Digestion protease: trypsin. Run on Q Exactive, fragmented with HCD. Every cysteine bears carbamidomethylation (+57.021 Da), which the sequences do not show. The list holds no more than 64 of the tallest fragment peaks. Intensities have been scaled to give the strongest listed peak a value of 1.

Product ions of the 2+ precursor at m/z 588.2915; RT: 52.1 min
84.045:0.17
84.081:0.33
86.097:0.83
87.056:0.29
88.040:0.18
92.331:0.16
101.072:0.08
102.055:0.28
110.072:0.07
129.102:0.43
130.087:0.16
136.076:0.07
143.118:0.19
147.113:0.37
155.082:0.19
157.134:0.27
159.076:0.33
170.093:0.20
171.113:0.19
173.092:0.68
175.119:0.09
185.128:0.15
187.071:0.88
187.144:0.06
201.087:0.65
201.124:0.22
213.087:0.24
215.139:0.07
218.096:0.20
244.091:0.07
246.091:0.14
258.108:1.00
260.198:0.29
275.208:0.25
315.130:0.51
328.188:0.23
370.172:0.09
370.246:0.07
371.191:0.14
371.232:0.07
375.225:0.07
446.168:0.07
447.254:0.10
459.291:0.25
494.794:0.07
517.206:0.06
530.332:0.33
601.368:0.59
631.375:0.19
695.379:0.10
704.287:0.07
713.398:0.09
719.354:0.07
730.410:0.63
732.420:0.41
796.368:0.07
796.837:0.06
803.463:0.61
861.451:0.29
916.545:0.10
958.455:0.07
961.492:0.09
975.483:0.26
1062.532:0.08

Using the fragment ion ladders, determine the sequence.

Precursor m/z 588.2915, charge 2+, neutral mass 1174.568 Da.

y series, C-terminal end first, starting from the mass of water plus a proton (19.018):
y1 147.113: +128.095 = K
y2 260.198: +113.085 = L/I
y4 459.291: +199.093 = a gap that fits A + Q (order open)
y5 530.332: +71.041 = A
y6 601.368: +71.036 = A
y7 730.410: +129.042 = E
y8 861.451: +131.041 = M
Remaining mass between the last y ion and MH+: 314.12 = a gap that fits Q + W (order open)

b ladder as read from the N-terminus, with a proton (1.007) as the base:
b2 201.087: +200.080 = a gap that fits A + E (order open)
b3 315.130: +114.043 = N
b4 446.168: +131.038 = M

Reading, N- to C-terminus: (200.080 Da)NMEAA(199.093 Da)LK (unresolved stretches are given as masses). I and L are not distinguished.

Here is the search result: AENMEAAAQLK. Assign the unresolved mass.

The gap of 200.080 is AE, calculated 200.080.
The gap of 199.093 is AQ, calculated 199.096.
Its calculated mass is 1174.565 Da, and the precursor gives 1174.568.

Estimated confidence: almost certain
Assigned peaks: 84.045 -> E-H2O immonium | 84.081 -> K-NH3 immonium | 86.097 -> L/I immonium | 87.056 -> N immonium | 101.072 -> Q immonium | 102.055 -> E immonium | 129.102 -> y1-H2O | 130.087 -> y1-NH3 | 147.113 -> y1 | 173.092 -> a2 | 201.087 -> b2 | 260.198 -> y2 | 315.130 -> b3 | 370.246 -> y3-H2O | 371.232 -> y3-NH3 | 446.168 -> b4 | 459.291 -> y4 | 530.332 -> y5 | 601.368 -> y6 | 730.410 -> y7 | 861.451 -> y8
Probably mixed in: DAALATALGDKK/2 at m/z 587.33, with 187.071 -> b2 | 258.108 -> b3 | 275.208 -> y2 | 371.191 -> b4 | 447.254 -> y4 | 631.375 -> y6 | 732.420 -> y7 | 803.463 -> y8 | 916.545 -> y9